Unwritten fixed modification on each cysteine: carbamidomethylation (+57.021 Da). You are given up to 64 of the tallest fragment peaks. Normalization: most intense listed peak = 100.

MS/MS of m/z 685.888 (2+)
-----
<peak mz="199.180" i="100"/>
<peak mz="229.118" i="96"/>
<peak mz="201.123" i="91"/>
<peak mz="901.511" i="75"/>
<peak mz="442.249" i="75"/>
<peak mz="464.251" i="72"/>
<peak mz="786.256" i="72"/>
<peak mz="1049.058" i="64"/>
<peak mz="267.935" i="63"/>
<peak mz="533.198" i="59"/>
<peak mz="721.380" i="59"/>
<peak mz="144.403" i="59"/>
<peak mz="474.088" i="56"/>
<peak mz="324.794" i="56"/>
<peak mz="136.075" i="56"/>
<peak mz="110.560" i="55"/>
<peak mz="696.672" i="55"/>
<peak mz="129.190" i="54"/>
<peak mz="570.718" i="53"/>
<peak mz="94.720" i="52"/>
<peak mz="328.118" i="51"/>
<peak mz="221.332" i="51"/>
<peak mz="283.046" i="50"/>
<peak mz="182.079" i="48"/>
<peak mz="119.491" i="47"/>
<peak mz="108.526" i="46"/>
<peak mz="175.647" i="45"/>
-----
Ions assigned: b2 229.118, a2 201.123, y8 901.511, y4 464.251, imm. Y 136.075
Best hit: DLLQNPLLYGPK
Reliability: good
Other contenders: none
Mods: none
Molecular formula: C64H103N15O18
Matched intensity: 23%
Bond coverage: 3 of 11
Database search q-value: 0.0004
Protein's organism: Sparus aurata

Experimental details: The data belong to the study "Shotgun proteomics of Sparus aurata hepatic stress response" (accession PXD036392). The material is from Sparus aurata. The proteins had been digested by trypsin. Instrument = Q Exactive.